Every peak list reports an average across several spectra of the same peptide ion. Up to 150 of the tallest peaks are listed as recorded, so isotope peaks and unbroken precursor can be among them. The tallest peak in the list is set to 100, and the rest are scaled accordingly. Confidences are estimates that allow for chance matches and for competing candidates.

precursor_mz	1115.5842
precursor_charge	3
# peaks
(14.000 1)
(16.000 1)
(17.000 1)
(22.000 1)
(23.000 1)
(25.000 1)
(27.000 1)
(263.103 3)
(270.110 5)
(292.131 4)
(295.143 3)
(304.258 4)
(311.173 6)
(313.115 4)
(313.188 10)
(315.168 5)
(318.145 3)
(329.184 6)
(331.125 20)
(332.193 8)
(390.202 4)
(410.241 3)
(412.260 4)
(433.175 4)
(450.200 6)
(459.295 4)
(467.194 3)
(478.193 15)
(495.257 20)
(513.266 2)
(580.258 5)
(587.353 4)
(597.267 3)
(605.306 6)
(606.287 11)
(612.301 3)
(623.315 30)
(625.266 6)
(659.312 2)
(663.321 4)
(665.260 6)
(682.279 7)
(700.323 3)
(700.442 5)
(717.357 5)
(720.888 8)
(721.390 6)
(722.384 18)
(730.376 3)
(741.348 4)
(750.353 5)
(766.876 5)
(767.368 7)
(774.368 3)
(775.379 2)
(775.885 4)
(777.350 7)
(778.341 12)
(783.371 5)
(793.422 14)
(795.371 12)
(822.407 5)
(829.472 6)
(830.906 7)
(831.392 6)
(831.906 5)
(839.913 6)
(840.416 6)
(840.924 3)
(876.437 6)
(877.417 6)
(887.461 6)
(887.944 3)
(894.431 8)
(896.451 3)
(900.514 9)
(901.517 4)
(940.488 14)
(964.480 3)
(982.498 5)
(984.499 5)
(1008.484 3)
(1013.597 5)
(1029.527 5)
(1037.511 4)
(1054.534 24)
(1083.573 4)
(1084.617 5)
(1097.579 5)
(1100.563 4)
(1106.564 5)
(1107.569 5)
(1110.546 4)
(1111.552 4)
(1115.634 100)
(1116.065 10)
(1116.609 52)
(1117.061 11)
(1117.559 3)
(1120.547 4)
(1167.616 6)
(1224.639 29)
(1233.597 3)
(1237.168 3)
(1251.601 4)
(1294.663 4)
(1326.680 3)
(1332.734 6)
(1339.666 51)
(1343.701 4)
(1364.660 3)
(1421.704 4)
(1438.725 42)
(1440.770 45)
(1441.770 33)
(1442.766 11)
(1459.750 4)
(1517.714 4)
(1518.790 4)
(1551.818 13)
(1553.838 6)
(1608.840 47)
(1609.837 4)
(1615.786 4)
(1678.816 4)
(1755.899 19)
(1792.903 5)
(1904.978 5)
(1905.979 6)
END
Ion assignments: 459.295 y5 | 587.353 y6 +Q | 700.442 y7 +L | 829.472 y8 +E | 900.514 y9 +A | 1013.597 y10 +L | 1084.617 y11 +A | 1343.701 y14 +GDS | 1440.770 y15 +P | 720.888 y15 2+ | 1553.838 y16 +L | 329.184 b3 +INT | 775.885 b13 2+ | 1678.816 b14 +Q | 839.913 b14 2+ | 896.451 b15 2+ +I | 1904.978 b16 +L | 1326.680 y14-NH3 | 311.173 b3-H2O | 410.241 b4-H2O | 766.876 b13-H2O 2+ | 767.368 b13-NH3 2+ | 830.906 b14-H2O 2+ | 831.392 b14-NH3 2+ | 887.461 b15-H2O 2+ | 887.944 b15-NH3 2+ | 270.110 internal PGD | 313.188 internal GAIA | 315.168 internal NTV | 331.125 internal GDSA | 721.390 y15 2+ isotope | 831.906 b14-NH3 2+ isotope | 840.416 b14 2+ isotope | 840.924 b14 2+ 2nd isotope | 901.517 y9 isotope | 1441.770 y15 isotope | 1442.766 y15 2nd isotope | 1905.979 b16 isotope
ID: INTVMQM[Oxidation]AFFHLTQILPGDSALAELQGAIAK
Est. probability: 45%
Runners-up: INTVM[Oxidation]QMAFFHLTQILPGDSALAELQGAIAK [40%]
The doubt is over which residue is modified.
Source protein: Probable pyruvate-flavodoxin oxidoreductase (ydbK, P52647)
Protein's organism: Escherichia coli

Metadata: The sample was obtained from Escherichia coli. Method used for fragmentation: HCD.